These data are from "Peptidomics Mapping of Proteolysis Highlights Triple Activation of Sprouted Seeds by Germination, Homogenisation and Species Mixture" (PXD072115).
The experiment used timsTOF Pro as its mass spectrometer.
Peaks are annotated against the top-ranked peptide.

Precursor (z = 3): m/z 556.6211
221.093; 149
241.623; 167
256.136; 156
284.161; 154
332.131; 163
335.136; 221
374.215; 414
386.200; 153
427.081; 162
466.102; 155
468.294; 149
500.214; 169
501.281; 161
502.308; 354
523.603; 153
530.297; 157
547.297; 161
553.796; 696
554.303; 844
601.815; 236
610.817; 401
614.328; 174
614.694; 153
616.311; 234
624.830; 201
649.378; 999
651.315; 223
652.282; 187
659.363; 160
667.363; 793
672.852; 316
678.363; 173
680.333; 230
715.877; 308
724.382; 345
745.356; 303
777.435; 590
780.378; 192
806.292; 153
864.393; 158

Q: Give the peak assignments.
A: 374.215 is y3 | 502.308 is y4 | 649.378 is y5 | 777.435 is y6 | 553.796 is y9++ | 610.817 is y10++ | 667.363 is y11++ | 724.382 is y12++ | 221.093 is b2 | 335.136 is b3 | 501.281 is y8-H2O++ | 601.815 is y10-H2O++ | 715.877 is y12-NH3++ | 554.303 is y9++ isotope

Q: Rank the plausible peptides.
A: GYNLNSEIQFKQAR
Certainty: secure

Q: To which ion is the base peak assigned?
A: m/z 649.378 is assigned as y5, that is, the last 5 residues (FKQAR), charge 1+.

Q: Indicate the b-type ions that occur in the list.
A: b2 and b3.

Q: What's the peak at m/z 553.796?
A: At m/z 553.796 the ion is y9++, which denotes the last 9 residues (SEIQFKQAR), charge 2+.

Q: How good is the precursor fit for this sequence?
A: Error -0.7 ppm vs. calculated m/z 556.6215.